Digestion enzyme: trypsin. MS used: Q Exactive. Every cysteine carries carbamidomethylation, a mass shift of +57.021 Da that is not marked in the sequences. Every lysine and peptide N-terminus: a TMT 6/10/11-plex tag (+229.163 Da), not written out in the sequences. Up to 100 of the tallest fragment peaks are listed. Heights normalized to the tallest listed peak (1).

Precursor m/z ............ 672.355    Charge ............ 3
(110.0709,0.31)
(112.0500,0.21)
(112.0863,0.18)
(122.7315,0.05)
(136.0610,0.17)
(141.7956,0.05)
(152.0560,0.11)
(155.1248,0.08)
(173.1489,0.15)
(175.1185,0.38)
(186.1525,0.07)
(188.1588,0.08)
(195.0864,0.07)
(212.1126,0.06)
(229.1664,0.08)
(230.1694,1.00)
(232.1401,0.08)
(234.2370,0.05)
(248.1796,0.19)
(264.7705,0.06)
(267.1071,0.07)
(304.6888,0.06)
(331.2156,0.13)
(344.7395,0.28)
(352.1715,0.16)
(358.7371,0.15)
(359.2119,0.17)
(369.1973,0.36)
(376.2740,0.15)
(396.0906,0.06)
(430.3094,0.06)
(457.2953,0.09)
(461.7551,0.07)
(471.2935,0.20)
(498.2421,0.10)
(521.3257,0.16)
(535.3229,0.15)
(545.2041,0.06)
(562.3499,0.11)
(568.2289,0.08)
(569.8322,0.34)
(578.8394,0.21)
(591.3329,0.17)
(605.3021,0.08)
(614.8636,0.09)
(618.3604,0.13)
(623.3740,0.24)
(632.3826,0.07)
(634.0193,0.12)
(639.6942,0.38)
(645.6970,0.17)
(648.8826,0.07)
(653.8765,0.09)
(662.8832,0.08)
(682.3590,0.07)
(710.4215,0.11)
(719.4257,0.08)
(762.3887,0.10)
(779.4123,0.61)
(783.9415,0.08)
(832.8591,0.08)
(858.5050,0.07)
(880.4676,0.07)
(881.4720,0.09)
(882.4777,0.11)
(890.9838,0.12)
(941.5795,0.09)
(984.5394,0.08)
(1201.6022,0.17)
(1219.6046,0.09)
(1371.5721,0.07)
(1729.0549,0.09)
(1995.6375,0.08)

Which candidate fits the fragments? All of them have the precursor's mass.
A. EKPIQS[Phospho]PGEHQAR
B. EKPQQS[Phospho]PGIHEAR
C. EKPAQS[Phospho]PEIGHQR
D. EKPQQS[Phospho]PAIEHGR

Option: D; peptide: EKPQQS[Phospho]PAIEHGR. Matched b and y ion counts: 3 for A, 8 for B, 3 for C and 11 for D.

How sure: firm
Labelled peaks:
110.0709,imm. H
112.0863,imm. R-NH3
175.1185,y1
195.0864,int. HG
230.1694,tag ion
232.1401,y2
267.1071,int. EH
331.2156,a1
352.1715,y3-NH3
358.7371,b2++
359.2119,b1
369.1973,y3
471.2935,b4++
498.2421,y4
535.3229,b5++
569.8322,b6-H3PO4++
605.3021,int. PAIEHG
618.3604,b7-H3PO4++
639.6942,precursor-H3PO4+++
653.8765,b8-H3PO4++
682.3590,y6
710.4215,b9-H3PO4++
762.3887,y7-NH3
779.4123,y7
941.5795,b4
1201.6022,y11-H3PO4
1219.6046,b6-NH3